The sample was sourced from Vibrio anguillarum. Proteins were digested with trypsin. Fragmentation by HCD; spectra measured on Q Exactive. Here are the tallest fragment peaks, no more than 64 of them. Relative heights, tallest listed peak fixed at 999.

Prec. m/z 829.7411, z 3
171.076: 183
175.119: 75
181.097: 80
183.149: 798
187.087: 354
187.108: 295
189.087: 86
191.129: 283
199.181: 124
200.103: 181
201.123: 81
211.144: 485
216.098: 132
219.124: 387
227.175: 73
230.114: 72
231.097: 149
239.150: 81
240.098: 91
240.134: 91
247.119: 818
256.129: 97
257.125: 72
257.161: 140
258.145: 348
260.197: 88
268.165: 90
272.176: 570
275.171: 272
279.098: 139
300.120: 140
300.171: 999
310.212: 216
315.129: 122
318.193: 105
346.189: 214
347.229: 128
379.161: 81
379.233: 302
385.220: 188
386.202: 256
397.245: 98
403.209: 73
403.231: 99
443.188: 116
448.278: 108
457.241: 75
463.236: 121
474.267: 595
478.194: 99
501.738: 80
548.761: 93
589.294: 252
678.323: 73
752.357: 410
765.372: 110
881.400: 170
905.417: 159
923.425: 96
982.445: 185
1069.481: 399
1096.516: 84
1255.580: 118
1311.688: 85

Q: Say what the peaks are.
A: y_2 +QK 275.171 | y_3 +Q 403.231 | y_4 +A 474.267 | y_5 +D 589.294 | y_6 +Y 752.357 | y_7 +E 881.400 | y_8 +T 982.445 | y_9 +S 1069.481 | y_11 +SV 1255.580 | b_2 +LW 300.171 | b_3 +Y 463.236 | b_5 +SQ 678.323 | b_8 +SGT 923.425 | y_2-H2O 257.161 | y_2-NH3 258.145 | y_3-H2O 385.220 | y_3-NH3 386.202 | y_4-NH3 457.241 | b_8-H2O 905.417 | a_2 272.176 | internal GTP 256.129 | internal PIV 310.212 | internal DAQ 315.129 | internal YSQ 379.161 | internal PIVS 397.245 | internal DAQQ 443.188 | internal YDAQ 478.194

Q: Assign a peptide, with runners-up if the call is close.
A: LWYSQSGTPIVSVSTEYDAQQK
Confidence in the match: high, 99%

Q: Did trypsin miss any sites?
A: The peptide contains none.

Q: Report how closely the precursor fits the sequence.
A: Against the calculated m/z of 829.7395, the error is +2.0 ppm.